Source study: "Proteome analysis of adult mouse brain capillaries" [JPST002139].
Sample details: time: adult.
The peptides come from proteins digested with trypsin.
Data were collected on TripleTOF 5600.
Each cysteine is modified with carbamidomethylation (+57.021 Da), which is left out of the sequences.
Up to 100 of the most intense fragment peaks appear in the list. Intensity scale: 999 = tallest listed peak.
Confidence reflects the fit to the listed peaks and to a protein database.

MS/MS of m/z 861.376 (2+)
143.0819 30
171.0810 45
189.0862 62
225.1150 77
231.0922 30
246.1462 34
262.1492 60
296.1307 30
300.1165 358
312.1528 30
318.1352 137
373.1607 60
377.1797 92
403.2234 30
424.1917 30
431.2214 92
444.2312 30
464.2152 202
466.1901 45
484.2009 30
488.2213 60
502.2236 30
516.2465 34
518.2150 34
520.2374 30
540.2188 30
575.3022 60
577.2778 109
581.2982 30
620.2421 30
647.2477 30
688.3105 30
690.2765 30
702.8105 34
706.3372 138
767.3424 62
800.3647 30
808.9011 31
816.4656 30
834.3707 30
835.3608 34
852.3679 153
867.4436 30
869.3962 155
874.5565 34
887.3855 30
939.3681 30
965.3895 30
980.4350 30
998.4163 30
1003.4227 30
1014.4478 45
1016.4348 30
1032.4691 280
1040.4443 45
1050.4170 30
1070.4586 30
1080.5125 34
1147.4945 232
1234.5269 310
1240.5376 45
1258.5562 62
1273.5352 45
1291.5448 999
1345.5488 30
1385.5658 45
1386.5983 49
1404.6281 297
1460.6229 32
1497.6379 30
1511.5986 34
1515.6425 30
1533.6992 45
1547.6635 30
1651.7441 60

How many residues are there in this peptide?
15 residues.

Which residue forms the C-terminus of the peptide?
Arginine, i.e. R.

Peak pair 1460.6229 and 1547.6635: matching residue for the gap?
That is a gap of 87.0406, so it matches serine (S) (residue mass 87.0320).

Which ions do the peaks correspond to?
y2 262.1492, y3 377.1797, y4 464.2152, y6 706.3372, y7 869.3962, y8 1032.4691, y9 1147.4945, y10 1234.5269, y11 1291.5448, y12 1404.6281, y12 2+ 702.8105, y13 1533.6992, y13 2+ 767.3424, b2 189.0862, b3 318.1352, b4 431.2214, b9 1016.4348, b11 1258.5562, b13 1460.6229, b14 1547.6635, y8-H2O 1014.4478, y11-H2O 1273.5352, y12-H2O 1386.5983, y13-H2O 1515.6425, b3-H2O 300.1165, b8-H2O 835.3608, b9-H2O 998.4163, b11-H2O 1240.5376, a4 403.2234, prec-H2O 2+ 852.3679

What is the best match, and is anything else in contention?
STELGSDYYELSDSR
Assignment confidence: very strong, 99%

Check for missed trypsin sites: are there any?
No missed cleavages.

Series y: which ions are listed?
y2, y3, y4, y6, y7, y8, y9, y10, y11, y12 and y13.